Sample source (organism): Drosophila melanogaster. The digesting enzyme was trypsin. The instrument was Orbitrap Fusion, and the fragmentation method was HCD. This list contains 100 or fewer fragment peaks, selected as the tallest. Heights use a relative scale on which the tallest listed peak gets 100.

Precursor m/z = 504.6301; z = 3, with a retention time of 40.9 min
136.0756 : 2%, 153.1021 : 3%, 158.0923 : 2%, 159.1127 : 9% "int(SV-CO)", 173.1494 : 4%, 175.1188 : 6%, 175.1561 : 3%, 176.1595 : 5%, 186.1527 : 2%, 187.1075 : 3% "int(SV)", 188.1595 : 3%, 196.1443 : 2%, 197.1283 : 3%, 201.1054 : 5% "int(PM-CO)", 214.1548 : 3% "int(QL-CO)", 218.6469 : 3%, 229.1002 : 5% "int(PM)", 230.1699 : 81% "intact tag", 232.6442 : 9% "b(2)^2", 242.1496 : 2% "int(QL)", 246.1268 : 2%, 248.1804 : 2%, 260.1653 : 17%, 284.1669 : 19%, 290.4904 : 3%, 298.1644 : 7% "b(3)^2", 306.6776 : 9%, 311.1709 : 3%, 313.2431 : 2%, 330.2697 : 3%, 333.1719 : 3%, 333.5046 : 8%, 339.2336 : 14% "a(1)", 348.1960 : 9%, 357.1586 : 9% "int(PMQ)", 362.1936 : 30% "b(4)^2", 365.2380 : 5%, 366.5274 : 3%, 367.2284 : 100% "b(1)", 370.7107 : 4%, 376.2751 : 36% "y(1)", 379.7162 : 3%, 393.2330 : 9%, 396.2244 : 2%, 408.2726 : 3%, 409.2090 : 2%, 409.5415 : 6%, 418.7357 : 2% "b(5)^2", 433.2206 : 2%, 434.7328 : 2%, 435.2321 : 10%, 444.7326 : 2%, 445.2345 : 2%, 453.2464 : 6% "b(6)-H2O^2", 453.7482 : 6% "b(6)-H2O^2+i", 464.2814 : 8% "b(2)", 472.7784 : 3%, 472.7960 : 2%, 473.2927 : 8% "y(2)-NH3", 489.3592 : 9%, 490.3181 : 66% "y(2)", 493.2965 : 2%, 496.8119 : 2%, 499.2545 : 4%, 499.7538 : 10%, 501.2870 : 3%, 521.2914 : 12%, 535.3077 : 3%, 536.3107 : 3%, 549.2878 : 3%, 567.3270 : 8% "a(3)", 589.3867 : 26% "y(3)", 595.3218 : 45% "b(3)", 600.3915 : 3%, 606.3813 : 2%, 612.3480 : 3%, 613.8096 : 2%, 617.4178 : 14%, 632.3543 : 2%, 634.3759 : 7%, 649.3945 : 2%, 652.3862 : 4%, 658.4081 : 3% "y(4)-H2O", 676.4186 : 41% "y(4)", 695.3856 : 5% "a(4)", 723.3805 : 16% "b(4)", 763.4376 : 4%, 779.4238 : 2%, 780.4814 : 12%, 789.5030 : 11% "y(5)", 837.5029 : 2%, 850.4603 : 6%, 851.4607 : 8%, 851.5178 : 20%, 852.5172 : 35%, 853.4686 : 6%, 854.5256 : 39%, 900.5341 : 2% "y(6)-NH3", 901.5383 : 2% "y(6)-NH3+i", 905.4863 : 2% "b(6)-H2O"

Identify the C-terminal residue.
Lysine (K)

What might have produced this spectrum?
* [TMT6plex]-HPMQLSVNK[TMT6plex] [99%]

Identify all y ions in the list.
y1, y2, y3, y4 and y5.

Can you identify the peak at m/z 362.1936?
m/z 362.1936 is assigned as b(4)^2, that is, the first 4 residues (HPMQ), charge 2+.